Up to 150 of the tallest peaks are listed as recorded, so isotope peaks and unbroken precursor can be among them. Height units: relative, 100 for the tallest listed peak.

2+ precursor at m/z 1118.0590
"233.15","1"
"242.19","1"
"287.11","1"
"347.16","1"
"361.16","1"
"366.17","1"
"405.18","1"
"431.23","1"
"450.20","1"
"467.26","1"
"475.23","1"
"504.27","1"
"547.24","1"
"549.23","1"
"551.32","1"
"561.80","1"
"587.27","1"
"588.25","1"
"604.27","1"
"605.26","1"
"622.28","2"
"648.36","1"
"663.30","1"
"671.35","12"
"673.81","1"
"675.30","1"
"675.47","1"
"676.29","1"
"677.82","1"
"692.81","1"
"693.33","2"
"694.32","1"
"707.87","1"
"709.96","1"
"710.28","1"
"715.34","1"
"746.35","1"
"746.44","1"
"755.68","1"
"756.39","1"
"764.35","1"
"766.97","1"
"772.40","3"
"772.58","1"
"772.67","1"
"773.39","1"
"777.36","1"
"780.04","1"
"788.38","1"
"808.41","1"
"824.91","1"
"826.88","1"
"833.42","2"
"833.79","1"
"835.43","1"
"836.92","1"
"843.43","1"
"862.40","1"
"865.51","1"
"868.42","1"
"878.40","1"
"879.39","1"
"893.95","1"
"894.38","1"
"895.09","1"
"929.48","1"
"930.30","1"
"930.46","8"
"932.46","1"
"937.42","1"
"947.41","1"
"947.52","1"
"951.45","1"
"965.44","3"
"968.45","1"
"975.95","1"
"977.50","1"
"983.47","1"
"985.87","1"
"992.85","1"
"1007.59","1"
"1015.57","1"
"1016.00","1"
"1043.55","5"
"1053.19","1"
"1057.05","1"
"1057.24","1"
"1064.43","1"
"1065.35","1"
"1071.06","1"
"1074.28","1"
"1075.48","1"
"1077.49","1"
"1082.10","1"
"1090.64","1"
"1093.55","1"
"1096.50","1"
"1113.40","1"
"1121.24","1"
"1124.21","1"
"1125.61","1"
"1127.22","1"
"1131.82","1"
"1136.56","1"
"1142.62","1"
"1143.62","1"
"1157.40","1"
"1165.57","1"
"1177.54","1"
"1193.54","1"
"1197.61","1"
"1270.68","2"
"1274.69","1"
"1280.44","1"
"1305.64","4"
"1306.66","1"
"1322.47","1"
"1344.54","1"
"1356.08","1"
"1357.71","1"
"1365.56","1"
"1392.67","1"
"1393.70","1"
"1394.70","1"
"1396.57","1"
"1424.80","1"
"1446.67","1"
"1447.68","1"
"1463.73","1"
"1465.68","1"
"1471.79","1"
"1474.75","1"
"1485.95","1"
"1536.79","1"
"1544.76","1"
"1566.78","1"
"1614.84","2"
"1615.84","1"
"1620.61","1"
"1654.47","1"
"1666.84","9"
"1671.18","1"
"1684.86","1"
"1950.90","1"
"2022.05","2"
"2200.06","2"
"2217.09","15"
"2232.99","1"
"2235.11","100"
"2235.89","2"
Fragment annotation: 475.23 (y5); 671.35 (y7); 772.40 (y8); 843.43 (y9); 930.46 (y10); 1043.55 (y11); 1142.62 (y12); 1270.68 (y13); 1357.71 (y14); 1684.86 (y18); 450.20 (b4); 622.28 (b6); 693.33 (b7); 764.35 (b8); 878.40 (b9); 965.44 (b10); 1305.64 (b13); 1392.67 (b14); 1463.73 (b15); 1125.61 (y12-NH3); 1666.84 (y18-H2O); 361.16 (b3-H2O); 604.27 (b6-H2O); 605.26 (b6-NH3); 675.30 (b7-H2O); 676.29 (b7-NH3); 746.35 (b8-H2O); 947.41 (b10-H2O); 1075.48 (b11-H2O); 1446.67 (b15-NH3); 2235.11 (prec); 773.39 (y8 13C); 1143.62 (y12 13C); 1447.68 (b15-NH3 13C)
Call: TNYATAAANSQVISATPVGADGR
Assignment confidence: very likely, 90%
Molecular formula: C93H151N29O35 | Monoisotopic mass: 2234.0927 Da | Error: +4.8 ppm | Bonds covered: 14 of 22 | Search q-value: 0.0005

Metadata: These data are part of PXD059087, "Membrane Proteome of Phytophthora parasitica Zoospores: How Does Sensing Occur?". The sample derives from Phytophthora nicotianae. The study asks which membrane proteins of Phytophthora parasitica zoospores could mediate environmental sensing, and whether they are polarized between flagella and cell body. Flagella and cell bodies were separated by vortexing, enriched for membrane proteins, gel-fractionated into bands and analysed by label-free LC-MS/MS in four biological replicates per fraction. Sample details: material: zoospore cell body membrane fraction; time: zoospore stage; medium: V8 liquid medium, then 2% water agar for 7 days, zoospores released in water; extract: membrane-enriched (Mem-PER), SDS-PAGE gel band in-gel tryptic digest. The proteins were cleaved with trypsin. Note that the instrument was timsTOF Pro.